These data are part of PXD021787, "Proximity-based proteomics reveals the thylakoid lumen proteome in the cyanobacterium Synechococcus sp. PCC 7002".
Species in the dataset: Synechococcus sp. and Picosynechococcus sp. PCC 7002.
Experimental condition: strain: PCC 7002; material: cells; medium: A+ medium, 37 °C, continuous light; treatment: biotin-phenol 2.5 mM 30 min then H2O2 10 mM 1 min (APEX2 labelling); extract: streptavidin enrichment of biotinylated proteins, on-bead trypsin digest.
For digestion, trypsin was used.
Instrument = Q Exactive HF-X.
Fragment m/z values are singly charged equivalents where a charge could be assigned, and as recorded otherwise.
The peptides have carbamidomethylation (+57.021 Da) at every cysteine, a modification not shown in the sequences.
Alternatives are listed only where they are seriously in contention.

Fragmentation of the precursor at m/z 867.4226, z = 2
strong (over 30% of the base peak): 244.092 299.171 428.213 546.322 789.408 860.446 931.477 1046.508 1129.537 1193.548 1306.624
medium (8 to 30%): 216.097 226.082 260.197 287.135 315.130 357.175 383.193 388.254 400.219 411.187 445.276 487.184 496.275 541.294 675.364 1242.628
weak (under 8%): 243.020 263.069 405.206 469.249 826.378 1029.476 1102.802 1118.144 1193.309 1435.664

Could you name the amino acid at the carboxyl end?
Lysine (K)

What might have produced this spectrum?
LANELM[+15.9949]DAANETGGAIK
Confidence: 0.99

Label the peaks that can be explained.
{"216.097": "TGG internal", "226.082": "NE-H2O internal", "244.092": "NE internal", "260.197": "y2", "263.069": "M[+15.9949]D internal", "287.135": "TGGA internal", "299.171": "b3", "315.130": "ANE internal", "357.175": "NEL internal", "388.254": "y4", "400.219": "a4", "411.187": "b4-NH3", "428.213": "b4", "445.276": "y5", "541.294": "b5", "546.322": "y6", "675.364": "y7", "789.408": "y8", "860.446": "y9", "931.477": "y10", "1029.476": "y11-NH3", "1046.508": "y11", "1193.548": "y12", "1242.628": "y13-CH4SO", "1306.624": "y13", "1435.664": "y14"}